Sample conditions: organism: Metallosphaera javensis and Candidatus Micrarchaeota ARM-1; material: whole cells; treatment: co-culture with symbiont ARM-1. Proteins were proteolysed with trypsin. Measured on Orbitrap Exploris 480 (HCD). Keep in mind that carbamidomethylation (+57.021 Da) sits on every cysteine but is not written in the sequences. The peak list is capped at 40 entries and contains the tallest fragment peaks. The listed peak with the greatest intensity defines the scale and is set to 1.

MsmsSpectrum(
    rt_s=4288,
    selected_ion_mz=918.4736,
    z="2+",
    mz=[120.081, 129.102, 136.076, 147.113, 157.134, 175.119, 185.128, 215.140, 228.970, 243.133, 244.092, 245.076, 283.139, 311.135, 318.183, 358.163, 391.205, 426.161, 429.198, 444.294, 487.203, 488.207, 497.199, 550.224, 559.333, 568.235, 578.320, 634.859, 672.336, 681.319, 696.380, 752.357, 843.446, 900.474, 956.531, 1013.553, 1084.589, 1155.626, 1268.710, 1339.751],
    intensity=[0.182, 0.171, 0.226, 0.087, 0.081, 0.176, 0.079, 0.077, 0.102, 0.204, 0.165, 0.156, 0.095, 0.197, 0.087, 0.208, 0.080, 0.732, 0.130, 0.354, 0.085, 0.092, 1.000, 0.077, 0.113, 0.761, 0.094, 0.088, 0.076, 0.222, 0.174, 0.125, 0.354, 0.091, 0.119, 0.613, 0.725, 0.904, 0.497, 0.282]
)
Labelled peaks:
* 175.12 = y1 +R
* 444.29 = y4 +GVI
* 696.38 = y6 +HD
* 843.45 = y7 +F
* 956.53 = y8 +I
* 1013.55 = y9 +G
* 1084.59 = y10 +A
* 1155.63 = y11 +A
* 578.32 = y11++
* 1268.71 = y12 +L
* 634.86 = y12++
* 1339.75 = y13 +A
* 311.14 = b4
* 426.16 = b5 +D
* 497.20 = b6 +A
* 568.24 = b7 +A
* 681.32 = b8 +L
* 752.36 = b9 +A
* 550.22 = b7-H2O
* 283.14 = a4
* 157.13 = int(AL-CO)
* 185.13 = int(AL)
* 244.09 = int(GAD)
* 318.18 = int(GIF)
* 120.08 = F immonium
Ranked matches:
  [Gln->pyro-Glu]-QAGADAALAAGIFHDGVIR | very high, 99%
Elemental formula: C81H126N24O25 | Calculated monoisotopic mass: 1834.9326 Da | Precursor error: +0.0 ppm | Explained intensity: 81% | Neutral mass: 1834.933 Da